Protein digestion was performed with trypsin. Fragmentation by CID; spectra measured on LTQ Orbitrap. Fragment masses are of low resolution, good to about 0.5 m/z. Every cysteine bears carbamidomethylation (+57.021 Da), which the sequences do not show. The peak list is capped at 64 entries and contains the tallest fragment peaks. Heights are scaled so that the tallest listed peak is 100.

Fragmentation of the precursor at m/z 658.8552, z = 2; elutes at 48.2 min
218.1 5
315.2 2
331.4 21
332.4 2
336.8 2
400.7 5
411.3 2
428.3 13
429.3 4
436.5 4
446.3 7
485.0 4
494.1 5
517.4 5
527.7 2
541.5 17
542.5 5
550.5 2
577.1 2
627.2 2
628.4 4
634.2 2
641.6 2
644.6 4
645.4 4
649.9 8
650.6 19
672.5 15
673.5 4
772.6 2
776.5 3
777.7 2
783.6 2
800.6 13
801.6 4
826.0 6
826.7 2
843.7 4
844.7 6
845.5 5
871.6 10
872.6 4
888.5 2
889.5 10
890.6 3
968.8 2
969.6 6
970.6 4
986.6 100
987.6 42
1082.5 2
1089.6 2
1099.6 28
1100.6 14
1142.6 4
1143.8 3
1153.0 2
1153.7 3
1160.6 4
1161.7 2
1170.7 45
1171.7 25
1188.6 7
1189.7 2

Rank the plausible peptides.
RAAELMQADLAK
Confidence: firm

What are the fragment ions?
- y(2), 218.1
- y(3), 331.4
- b(4)-NH3, 411.3
- b(4), 428.3
- y(4), 446.3
- y(5), 517.4
- b(5), 541.5
- b(5) 13C, 542.5
- y(6)-NH3, 628.4
- y(6), 645.4
- prec-H2O^2, 649.9
- b(6), 672.5
- b(6) 13C, 673.5
- y(7), 776.5
- b(7), 800.6
- b(7) 13C, 801.6
- b(8), 871.6
- y(8), 889.5
- y(8) 13C, 890.6
- b(9)-NH3, 969.6
- b(9)-NH3 13C, 970.6
- b(9), 986.6
- b(9) 13C, 987.6
- b(10), 1099.6
- b(10) 13C, 1100.6
- b(11)-NH3, 1153.7
- y(11), 1160.6
- y(11) 13C, 1161.7
- b(11), 1170.7
- b(11) 13C, 1171.7

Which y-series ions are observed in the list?
y2, y3, y4, y5, y6, y7, y8 and y11.

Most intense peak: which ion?
m/z 986.6 represents b(9), namely the first 9 residues (RAAELMQAD), charge 1+.